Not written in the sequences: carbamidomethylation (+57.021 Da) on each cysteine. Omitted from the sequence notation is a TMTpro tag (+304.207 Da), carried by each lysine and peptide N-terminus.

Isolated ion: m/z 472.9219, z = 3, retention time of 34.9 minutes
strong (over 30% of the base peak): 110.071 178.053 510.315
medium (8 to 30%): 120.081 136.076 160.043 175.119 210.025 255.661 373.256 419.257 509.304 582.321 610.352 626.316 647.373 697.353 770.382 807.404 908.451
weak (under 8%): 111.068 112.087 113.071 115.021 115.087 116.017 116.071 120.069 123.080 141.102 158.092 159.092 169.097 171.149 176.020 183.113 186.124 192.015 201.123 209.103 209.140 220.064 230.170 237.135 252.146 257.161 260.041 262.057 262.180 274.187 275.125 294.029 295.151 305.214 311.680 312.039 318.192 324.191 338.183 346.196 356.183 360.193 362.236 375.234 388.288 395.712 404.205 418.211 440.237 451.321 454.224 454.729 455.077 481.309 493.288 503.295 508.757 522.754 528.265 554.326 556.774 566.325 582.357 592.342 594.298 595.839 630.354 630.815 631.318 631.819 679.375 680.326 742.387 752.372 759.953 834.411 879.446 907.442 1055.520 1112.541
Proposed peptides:
  GFTCHHVVR, probability 99%
Modifications: only the fixed ones | Elemental formula: C56[13C]7H98N18[15N]2O15S | Precursor mass error: +1.5 ppm | Explained intensity: 56% | Taxon: Mus musculus | Observed mass: 1415.744 Da | Stretches of unproven order: none
Identified fragments: imm H = 110.071; imm R-NH3 = 112.087; imm F = 120.081; y1-NH3+ = 158.092; y1+ = 175.119; internal HV-CO = 209.140; internal HV = 237.135; y4++ = 255.661; y2-NH3+ = 257.161; y2+ = 274.187; internal HH = 275.125; intact tag = 305.214; y5++ = 324.191; b1+ = 362.236; y3+ = 373.256; y6++ = 404.205; b5++ = 454.224; y7++ = 454.729; a2+ = 481.309; y4-NH3+ = 493.288; b2+ = 509.304; y4+ = 510.315; b6++ = 522.754; y8++ = 528.265; a3+ = 582.357; b3-H2O+ = 592.342; b3+ = 610.352; y5+ = 647.373; a4+ = 742.387; b4-H2O+ = 752.372; b4+ = 770.382; y6+ = 807.404; a5+ = 879.446; b5+ = 907.442; y7+ = 908.451; y8+ = 1055.520

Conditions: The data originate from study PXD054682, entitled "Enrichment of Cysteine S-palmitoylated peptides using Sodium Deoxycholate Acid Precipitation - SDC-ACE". The study covers Acyrthosiphon pisum and Mus musculus. The protein sample was treated with trypsin for digestion. Fragmentation was done with HCD.